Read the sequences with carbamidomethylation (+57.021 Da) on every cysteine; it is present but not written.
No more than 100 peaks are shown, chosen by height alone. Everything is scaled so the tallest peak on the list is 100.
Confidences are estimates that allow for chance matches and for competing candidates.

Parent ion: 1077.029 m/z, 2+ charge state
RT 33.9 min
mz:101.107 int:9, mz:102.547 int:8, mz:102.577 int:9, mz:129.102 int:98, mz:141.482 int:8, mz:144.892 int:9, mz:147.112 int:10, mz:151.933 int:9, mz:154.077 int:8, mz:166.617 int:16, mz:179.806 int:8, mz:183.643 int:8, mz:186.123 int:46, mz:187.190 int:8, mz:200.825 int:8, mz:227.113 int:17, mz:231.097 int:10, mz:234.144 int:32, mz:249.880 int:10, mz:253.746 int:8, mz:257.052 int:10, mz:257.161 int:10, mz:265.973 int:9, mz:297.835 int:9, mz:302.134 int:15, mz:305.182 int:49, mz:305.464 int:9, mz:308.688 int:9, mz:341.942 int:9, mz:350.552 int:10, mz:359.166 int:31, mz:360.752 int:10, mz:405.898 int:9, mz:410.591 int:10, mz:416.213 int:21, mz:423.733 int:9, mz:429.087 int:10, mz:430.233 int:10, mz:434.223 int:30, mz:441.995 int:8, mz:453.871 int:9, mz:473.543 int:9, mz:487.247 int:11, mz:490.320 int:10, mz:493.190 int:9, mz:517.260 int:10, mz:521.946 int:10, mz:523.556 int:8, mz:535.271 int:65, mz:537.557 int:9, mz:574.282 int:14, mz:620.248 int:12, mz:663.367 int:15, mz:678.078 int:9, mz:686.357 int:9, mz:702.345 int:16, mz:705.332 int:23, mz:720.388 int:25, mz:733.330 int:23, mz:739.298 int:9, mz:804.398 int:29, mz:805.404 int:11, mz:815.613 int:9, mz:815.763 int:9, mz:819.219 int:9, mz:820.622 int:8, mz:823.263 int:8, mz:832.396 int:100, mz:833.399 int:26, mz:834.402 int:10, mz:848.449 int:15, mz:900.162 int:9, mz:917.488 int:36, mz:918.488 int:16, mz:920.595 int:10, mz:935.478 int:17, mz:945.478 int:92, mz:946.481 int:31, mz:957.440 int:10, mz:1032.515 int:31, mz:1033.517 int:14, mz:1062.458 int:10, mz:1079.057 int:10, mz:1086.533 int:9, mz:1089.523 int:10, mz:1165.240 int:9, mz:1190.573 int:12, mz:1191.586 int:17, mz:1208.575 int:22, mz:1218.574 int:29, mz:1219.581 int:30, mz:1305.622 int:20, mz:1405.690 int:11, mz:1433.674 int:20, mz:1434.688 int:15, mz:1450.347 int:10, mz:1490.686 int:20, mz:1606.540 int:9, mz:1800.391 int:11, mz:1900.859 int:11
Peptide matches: {"SRDTCIVISGESGAGKTEASK": "secure, 99%"}
Molecular formula: C86H149N27O35S
Theoretical neutral mass: 2152.0430 Da
Share of listed intensity explained: 69%
Bonds covered: 16 of 20
Source protein: Unconventional myosin-Ig (MYO1G, B0I1T2)
Residues: 93-113
Species: Homo sapiens
Residues whose order the peaks leave open: S1-D3, T4-C5, G13-A14
Interpreted peaks: y1 147.112, y2 234.144, y3 305.182, y4 434.223, y5 535.271, y6 663.367, y7 720.388, y9 848.449, y10 935.478, y13 1208.575, b3 359.166, b5 620.248, b6 733.330, b7 832.396, b8 945.478, b9 1032.515, b10 1089.523, b11 1218.574, b12 1305.622, b14 1433.674, b15 1490.686, y1-18 129.102, y4-18 416.213, y5-18 517.260, y13-18 1190.573, y15-17^2 702.345, b2-17 227.113, a6 705.332, a7 804.398, a8 917.488, internal-GK 186.123, internal-TE 231.097, internal-AGK 257.161, internal-TEA 302.134, immonium K 101.107, a7 iso1 805.404, b7 iso1 833.399, b7 iso2 834.402, a8 iso1 918.488, b8 iso1 946.481, b9 iso1 1033.517, y13-18 iso1 1191.586, b11 iso1 1219.581, b14 iso1 1434.688

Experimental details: Sampled organism(s): Homo sapiens. Sample details: clinical group: histologically normal; time: adult; material: CD8+ T cells; extract: basic reversed-phase peptide fractionation; method: basic reversed-phase fractionation, LTQ Orbitrap Velos; fraction: 02. Protein digestion was performed with trypsin. Fragmentation by HCD.